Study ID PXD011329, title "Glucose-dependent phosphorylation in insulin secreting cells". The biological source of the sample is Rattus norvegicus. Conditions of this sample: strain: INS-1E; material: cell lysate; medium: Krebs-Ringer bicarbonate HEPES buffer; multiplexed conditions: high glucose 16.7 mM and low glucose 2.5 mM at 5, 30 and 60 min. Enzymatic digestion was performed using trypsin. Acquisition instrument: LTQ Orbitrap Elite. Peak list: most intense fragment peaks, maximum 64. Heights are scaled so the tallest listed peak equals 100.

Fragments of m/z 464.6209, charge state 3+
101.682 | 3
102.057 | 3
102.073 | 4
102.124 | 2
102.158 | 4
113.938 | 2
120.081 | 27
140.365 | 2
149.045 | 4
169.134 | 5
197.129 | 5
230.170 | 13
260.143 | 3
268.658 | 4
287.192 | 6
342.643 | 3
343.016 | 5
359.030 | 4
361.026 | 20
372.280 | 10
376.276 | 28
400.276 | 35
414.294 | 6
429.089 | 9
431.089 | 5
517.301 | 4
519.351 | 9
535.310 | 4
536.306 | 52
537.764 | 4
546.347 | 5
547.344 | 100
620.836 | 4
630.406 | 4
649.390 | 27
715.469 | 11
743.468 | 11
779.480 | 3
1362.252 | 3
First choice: [TMT6plex]-GIFPVLC[Carbamidomethyl]K[TMT6plex], probability 99%
Mods: a TMT 6/10/11-plex tag on the N-terminus, carbamidomethylation on C7 and a TMT 6/10/11-plex tag on K8
Molecular formula: C60[13C]8H112N12[15N]2O14S
Precursor mass error: -0.3 ppm
Matched intensity: 76%
Backbone bonds with an ion: 6 of 7
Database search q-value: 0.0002
Measured neutral mass: 1390.841 Da
Peak labels:
m/z 547.34: b3
m/z 536.31: y2
m/z 400.28: b2
m/z 376.28: y1
m/z 649.39: y3
m/z 120.08: Imm-F
m/z 230.17: tag ion
m/z 743.47: b5
m/z 715.47: a5
m/z 372.28: a2
m/z 519.35: a3
m/z 287.19: b1
m/z 197.13: int(PV)
m/z 169.13: int(PV-28)
m/z 268.66: y2^2+
m/z 260.14: y2-17^2+